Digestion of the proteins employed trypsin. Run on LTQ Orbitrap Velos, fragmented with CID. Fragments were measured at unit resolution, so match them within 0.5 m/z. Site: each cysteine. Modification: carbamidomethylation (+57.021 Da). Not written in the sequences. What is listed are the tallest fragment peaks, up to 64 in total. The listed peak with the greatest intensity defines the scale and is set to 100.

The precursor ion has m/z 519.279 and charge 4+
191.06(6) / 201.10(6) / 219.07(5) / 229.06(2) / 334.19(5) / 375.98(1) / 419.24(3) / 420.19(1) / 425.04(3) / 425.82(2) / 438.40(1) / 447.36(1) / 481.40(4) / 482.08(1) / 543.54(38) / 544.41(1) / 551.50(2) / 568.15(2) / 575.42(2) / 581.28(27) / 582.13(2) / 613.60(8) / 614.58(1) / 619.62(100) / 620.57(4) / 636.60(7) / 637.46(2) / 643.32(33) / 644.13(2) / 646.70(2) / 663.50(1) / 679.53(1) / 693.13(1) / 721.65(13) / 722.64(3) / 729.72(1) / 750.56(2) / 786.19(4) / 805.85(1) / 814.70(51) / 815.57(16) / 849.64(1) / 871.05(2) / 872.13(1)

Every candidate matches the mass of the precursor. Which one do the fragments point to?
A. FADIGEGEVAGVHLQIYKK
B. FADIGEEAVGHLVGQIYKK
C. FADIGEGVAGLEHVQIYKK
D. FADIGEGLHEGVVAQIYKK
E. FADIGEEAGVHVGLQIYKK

D: FADIGEGLHEGVVAQIYKK.

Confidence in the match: 0.99
Ions assigned: 551.50 is y4 | 750.56 is y6 | 636.60 is y11^2 | 721.65 is y13^2 | 481.40 is y13^3 | 786.19 is y14^2 | 814.70 is y15^2 | 543.54 is y15^3 | 581.28 is y16^3 | 619.62 is y17^3 | 643.32 is y18^3 | 219.07 is b2 | 334.19 is b3 | 201.10 is b2-H2O | 191.06 is a2